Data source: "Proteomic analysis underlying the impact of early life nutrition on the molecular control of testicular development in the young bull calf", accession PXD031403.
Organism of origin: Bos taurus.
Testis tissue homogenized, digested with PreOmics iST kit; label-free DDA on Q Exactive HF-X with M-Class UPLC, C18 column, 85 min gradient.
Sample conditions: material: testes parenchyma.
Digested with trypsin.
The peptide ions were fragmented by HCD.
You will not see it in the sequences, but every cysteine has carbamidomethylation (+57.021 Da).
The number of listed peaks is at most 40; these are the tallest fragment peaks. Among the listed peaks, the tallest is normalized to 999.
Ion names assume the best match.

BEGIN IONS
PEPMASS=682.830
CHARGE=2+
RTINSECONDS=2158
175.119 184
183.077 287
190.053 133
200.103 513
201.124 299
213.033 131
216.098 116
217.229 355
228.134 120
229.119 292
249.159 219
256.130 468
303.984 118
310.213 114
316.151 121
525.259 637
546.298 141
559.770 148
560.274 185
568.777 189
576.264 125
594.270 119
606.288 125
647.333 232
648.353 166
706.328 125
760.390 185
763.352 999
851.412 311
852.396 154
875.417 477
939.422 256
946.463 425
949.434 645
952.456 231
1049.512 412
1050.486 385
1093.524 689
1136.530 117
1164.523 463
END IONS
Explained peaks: [(525.259, "y11^2+"), (256.130, "PTG internal"), (1049.512, "y11"), (851.412, "y9"), (201.124, "a2"), (229.119, "b2"), (952.456, "y10"), (568.777, "y12^2+"), (560.274, "y12-H2O^2+ 13C"), (559.770, "y12-H2O^2+"), (576.264, "y6-H2O"), (316.151, "b3"), (594.270, "y6")]
Proposed peptides: {"DLSPTGSISDSSAK": "probable, 90%"}
PTMs: none
Elemental formula: C55H93N15O25
Theoretical neutral mass: 1363.6467 Da
Explained intensity: 31%
Bonds covered: 5 of 13
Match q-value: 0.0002
Protein: Poly(A)-specific ribonuclease PARN (PARN, P69341)
Residues: 617-630
Measured neutral mass: 1363.645 Da
Order not shown by the fragments: D1-L2, G6-I8, S9-K14
Likely co-fragmented peptide: AQNTWGCGNSLR/2 at m/z 682.31, with y1 175.119, b2 200.103, y5 546.298, y6 706.328, y7 763.352, y8 949.434, y9 1050.486, y10 1164.523